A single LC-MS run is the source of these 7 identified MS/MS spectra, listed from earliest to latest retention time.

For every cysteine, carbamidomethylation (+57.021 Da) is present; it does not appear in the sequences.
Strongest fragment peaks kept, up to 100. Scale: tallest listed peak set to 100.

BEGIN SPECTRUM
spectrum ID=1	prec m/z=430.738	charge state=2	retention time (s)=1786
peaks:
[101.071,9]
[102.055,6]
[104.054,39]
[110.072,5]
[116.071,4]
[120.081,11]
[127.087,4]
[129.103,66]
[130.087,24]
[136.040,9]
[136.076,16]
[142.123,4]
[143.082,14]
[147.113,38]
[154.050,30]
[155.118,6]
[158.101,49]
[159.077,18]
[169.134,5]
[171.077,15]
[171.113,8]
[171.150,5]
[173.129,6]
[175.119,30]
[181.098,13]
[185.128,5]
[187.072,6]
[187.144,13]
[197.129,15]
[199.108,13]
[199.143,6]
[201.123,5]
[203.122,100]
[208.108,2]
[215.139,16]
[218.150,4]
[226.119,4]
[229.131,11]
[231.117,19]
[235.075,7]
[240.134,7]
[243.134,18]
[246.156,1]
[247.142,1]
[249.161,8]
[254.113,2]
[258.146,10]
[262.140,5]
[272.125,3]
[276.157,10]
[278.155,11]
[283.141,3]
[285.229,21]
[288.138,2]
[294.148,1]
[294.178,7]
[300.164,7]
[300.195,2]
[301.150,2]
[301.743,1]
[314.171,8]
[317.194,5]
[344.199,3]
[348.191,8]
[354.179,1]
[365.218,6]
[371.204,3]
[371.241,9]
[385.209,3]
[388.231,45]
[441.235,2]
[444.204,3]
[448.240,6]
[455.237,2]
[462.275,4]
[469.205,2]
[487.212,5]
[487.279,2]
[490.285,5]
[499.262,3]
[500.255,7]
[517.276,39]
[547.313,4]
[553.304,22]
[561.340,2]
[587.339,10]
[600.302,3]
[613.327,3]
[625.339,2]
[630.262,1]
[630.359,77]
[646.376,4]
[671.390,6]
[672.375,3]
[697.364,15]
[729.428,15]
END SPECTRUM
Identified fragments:
y(1)	175.119
y(2)	246.156
y(3)	317.194
y(4)	388.231
y(5)	517.276
y(6)	630.359
y(7)	729.428
y(7)^2	365.218
b(2)	231.117
b(3)	344.199
y(2)-17	229.131
y(3)-17	300.164
y(4)-17	371.204
y(5)-18	499.262
y(6)-17	613.327
b(4)-18	455.237
a(2)	203.122
int EAA-18	254.113
int EAA	272.125
int LEA	314.171
int LEAA	385.209
immonium E	102.055
immonium M	104.054
Sequence: MVLEAAAR, probability 99%
Mods: none
Molecular formula: C36H65N11O11S
Order not shown by the fragments: none

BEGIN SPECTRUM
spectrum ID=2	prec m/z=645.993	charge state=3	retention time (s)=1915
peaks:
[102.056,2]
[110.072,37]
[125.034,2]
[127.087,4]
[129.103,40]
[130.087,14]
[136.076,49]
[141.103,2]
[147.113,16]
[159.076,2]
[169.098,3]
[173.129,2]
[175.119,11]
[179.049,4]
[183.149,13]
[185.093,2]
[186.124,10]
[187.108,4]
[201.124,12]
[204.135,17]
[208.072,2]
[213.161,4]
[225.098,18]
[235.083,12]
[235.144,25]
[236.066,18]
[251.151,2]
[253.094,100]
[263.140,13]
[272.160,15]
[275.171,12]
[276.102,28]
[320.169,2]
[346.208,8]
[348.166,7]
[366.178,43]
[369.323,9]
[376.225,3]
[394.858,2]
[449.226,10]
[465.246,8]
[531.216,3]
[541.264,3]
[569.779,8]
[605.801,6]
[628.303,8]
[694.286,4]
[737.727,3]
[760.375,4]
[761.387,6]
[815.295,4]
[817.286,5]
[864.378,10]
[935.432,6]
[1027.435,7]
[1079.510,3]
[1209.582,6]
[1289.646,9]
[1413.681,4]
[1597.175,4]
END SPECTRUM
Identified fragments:
y(1)	147.113
y(2)	204.135
y(3)	275.171
y(4)	346.208
y(8)	760.375
y(9)^2	449.226
y(11)^2	541.264
y(12)^2	569.779
y(13)	1209.582
b(2)	253.094
b(3)	366.178
b(4)	465.246
b(5)	628.303
y(1)-18	129.103
y(1)-17	130.087
y(2)-18	186.124
y(2)-17	187.108
b(2)-18	235.083
b(3)-18	348.166
a(2)	225.098
int PS	185.093
int LV	213.161
int VY-28	235.144
int HL	251.151
int VY	263.140
int LVY	376.225
immonium E	102.056
immonium H	110.072
immonium Y	136.076
Sequence: DHLVYVAGPSHGEEVAAGK, probability 99%
Mods: none
Molecular formula: C85H130N24O28
Order not shown by the fragments: D1-H2, P9-S10, G12-V15

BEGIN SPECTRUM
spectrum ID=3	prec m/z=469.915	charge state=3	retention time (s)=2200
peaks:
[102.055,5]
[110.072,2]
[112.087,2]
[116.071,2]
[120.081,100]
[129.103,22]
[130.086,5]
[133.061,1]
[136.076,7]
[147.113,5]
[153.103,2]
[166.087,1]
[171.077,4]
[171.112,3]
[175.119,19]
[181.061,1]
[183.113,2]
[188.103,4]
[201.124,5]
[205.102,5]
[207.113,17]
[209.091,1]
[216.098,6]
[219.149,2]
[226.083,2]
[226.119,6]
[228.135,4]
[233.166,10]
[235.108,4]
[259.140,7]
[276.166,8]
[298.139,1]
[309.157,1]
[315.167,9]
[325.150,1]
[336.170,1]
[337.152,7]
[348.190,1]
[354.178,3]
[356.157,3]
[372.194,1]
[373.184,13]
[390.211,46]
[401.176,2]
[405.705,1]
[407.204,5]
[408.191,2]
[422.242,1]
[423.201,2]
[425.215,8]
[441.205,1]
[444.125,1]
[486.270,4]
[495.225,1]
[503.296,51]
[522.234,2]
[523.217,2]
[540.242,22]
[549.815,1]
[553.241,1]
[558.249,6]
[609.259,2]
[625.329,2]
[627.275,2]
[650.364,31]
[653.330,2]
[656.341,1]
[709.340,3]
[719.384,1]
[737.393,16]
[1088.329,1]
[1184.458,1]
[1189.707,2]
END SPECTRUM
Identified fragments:
y(1)	175.119
y(2)	276.166
y(3)	390.211
y(4)	503.296
y(5)	650.364
y(6)	737.393
b(3)	372.194
b(5)	558.249
b(6)^2	336.170
y(2)-17	259.140
y(3)-17	373.184
y(4)-17	486.270
y(6)-18	719.384
b(2)-18	226.083
b(3)-18	354.178
b(4)-18	425.215
b(5)-18	540.242
b(6)-18	653.330
a(1)	102.055
a(2)	216.098
int IS-18	183.113
int IS	201.124
int SF-28	207.113
int IN	228.135
int SF	235.108
int KAD	315.167
int ISF	348.190
immonium R-17	112.087
immonium F	120.081
Sequence: ENKADISFINTR, probability 99%
Mods: none
Molecular formula: C60H98N18O21
Order not shown by the fragments: E1-K3, A4-D5

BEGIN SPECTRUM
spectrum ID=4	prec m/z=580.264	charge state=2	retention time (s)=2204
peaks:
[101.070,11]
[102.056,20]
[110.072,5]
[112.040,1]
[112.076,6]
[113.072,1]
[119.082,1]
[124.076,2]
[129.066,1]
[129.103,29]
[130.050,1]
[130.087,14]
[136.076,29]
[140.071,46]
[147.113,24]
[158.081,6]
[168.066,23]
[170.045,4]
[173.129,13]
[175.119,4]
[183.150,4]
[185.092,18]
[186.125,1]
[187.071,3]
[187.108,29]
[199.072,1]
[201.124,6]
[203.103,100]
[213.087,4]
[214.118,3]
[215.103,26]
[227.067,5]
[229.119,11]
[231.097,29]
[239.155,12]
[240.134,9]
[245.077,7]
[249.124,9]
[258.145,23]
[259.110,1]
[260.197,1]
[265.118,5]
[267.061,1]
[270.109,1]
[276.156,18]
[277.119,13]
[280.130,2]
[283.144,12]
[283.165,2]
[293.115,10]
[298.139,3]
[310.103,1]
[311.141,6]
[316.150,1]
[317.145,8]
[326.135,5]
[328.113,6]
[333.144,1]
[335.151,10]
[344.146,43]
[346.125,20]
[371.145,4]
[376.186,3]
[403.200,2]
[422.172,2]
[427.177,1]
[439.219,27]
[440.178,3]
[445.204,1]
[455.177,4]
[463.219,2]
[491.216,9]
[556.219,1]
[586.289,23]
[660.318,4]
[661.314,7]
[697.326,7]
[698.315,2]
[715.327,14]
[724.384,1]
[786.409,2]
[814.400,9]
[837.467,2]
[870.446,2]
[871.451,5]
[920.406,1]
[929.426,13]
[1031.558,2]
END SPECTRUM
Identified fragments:
y(1)	147.113
y(2)	276.156
y(3)	439.219
y(4)	586.289
y(5)	715.327
y(6)	814.400
y(7)	929.426
b(2)	231.097
b(3)	346.125
y(1)-18	129.103
y(1)-17	130.087
y(2)-18	258.145
y(5)-18	697.326
b(2)-18	213.087
b(3)-18	328.113
a(2)	203.103
int DV-28	187.108
int VE-28	201.124
int DV	215.103
int ED-18	227.067
int VE	229.119
int ED	245.077
int EF-28	249.124
int EF-18	259.110
int YE-28	265.118
int EF	277.119
int FY-28	283.144
int YE	293.115
int FY	311.141
int EDV-18	326.135
int EDV	344.146
int VEF	376.186
int DVEF	491.216
immonium E	102.056
immonium Y	136.076
Sequence: TEDVEFYEK, probability 99%
Mods: none
Molecular formula: C52H74N10O20
Order not shown by the fragments: T1-E2

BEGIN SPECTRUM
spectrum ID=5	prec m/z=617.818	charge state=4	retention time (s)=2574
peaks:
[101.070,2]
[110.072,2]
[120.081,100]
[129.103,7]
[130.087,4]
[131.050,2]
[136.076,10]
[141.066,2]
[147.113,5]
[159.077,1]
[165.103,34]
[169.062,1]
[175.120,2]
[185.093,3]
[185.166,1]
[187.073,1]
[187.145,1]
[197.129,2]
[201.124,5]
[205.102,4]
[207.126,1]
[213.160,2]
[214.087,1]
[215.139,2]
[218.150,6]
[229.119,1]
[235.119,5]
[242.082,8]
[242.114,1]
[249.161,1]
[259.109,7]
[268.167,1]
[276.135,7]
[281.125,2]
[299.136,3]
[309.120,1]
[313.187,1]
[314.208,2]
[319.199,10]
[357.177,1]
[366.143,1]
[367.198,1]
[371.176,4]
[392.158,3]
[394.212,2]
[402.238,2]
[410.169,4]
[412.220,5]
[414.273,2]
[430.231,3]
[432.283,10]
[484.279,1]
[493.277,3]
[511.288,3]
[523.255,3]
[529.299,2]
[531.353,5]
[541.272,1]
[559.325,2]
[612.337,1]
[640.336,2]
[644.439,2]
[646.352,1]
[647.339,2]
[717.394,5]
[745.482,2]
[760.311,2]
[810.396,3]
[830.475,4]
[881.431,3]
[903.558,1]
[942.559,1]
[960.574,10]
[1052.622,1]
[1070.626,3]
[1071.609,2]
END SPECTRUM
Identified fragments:
y(1)	175.120
y(5)	559.325
y(6)	646.352
y(7)	717.394
y(8)	830.475
y(9)^2	484.279
b(2)	187.073
b(7)	760.311
b(2)-18	169.062
a(2)	159.077
immonium H	110.072
immonium Y	136.076
Sequence: GESDKNEIYLSPAPHIASPVTSR, probability 90%
Mods: none
Molecular formula: C107H170N30O37
Order not shown by the fragments: G1-E2, S3-E7, I8-P14, P19-S22
Another precursor seems to contribute: FQGGTTLVLTAK (2+), giving y(1) 147.113, y(2) 218.150, b(2) 276.135, y(3) 319.199, y(4) 432.283, y(5) 531.353, y(6) 644.439, y(7) 745.482, y(9) 903.558, y(10) 960.574

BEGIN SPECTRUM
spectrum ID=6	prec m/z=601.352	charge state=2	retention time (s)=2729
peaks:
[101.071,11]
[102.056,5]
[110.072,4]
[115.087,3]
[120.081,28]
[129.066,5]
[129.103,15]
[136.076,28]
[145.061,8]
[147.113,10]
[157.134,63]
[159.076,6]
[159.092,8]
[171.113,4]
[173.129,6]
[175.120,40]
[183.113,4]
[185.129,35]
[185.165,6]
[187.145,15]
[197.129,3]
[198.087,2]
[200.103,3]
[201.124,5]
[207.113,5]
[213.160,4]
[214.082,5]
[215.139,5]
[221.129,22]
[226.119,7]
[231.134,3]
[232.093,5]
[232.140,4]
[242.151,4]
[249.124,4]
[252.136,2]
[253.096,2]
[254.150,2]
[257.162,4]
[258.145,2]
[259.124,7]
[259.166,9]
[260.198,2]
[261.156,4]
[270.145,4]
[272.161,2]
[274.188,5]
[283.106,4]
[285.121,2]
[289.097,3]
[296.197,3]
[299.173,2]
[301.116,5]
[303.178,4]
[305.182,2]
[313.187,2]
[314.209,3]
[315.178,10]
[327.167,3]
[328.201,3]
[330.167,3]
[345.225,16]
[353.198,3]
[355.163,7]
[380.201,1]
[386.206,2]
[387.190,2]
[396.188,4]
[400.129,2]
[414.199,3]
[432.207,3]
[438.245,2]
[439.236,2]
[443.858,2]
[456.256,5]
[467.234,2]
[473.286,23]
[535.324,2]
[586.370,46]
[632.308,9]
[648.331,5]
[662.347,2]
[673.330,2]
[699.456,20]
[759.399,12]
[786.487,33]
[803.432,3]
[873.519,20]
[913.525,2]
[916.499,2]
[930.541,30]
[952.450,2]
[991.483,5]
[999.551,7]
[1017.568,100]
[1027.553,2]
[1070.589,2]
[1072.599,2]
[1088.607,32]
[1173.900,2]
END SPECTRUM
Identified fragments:
y(1)	175.120
y(2)	274.188
y(3)	345.225
y(4)	473.286
y(5)	586.370
y(6)	699.456
y(7)	786.487
y(8)	873.519
y(9)	930.541
y(10)	1017.568
y(11)	1088.607
b(2)	185.129
b(3)	272.161
y(2)-17	257.162
y(3)-17	328.201
y(4)-17	456.256
y(10)-18	999.551
y(11)-18	1070.589
b(3)-18	254.150
a(2)	157.134
int SG	145.061
int AS	159.076
int AV	171.113
int SL-28	173.129
int SL-18	183.113
int QA	200.103
int SL	201.124
int SGS-18	214.082
int SGS	232.093
int LQ	242.151
int SLL-18	296.197
int QAV	299.173
int LQA	313.187
int SLL	314.209
immonium Q	101.071
Sequence: LASGSSLLQAVR, probability 99%
Mods: none
Molecular formula: C51H92N16O17
Order not shown by the fragments: none

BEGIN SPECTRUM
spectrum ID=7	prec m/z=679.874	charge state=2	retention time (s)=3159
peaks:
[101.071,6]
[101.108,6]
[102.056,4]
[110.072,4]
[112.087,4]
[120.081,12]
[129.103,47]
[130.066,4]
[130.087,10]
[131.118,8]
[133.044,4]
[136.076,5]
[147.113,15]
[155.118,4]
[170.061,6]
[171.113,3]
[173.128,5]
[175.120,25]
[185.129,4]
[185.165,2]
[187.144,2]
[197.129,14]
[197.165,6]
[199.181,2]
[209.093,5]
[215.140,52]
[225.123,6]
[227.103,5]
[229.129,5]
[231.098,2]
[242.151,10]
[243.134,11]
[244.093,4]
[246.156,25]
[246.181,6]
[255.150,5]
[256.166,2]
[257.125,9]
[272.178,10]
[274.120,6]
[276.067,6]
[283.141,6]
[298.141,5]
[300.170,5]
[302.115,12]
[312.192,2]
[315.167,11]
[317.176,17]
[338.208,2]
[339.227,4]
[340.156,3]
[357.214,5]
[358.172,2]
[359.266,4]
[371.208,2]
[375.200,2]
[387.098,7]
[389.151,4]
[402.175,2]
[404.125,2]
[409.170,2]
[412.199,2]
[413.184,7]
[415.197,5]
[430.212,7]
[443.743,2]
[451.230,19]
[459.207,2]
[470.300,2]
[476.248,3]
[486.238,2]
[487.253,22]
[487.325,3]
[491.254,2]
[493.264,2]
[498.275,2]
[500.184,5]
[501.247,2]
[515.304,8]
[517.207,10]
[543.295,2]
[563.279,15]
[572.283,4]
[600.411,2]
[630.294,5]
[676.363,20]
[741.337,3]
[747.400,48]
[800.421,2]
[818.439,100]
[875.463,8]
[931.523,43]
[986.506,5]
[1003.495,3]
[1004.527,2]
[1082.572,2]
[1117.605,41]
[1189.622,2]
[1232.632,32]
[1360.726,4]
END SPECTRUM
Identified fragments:
y(1)	147.113
y(2)	246.181
y(3)	359.266
y(4)	487.325
y(5)	600.411
y(7)	875.463
b(2)	243.134
y(1)-18	129.103
y(1)-17	130.087
y(4)-17	470.300
y(8)-17	986.506
y(8)-18^2	493.264
b(2)-18	225.123
b(3)-18	338.208
a(1)	102.056
a(2)	215.140
immonium Q	101.071
immonium K	101.108
immonium C(cam)	133.044
Sequence: EILQDCIQLVK, probability 90%
Mods: only the fixed ones
Molecular formula: C59H103N15O19S
Order not shown by the fragments: E1-I2, L3-Q4, D5-C6
Another precursor seems to contribute: KDWLAALSTEAR (2+), giving y(1) 175.120, y(2) 246.156, y(3) 375.200, b(3) 430.212, y(4) 476.248, b(4) 543.295, y(5) 563.279, y(6) 676.363, y(7) 747.400, y(8) 818.439, y(9) 931.523, y(10) 1117.605, y(11) 1232.632

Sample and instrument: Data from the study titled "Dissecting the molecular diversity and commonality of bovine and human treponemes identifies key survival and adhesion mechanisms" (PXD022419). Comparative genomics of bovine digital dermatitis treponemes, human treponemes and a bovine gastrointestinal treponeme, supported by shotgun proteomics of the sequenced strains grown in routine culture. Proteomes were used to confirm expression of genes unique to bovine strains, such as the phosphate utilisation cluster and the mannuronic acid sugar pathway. Sample details: material: cell pellet. Proteins were cut into peptides with trypsin. Instrument | Q Exactive.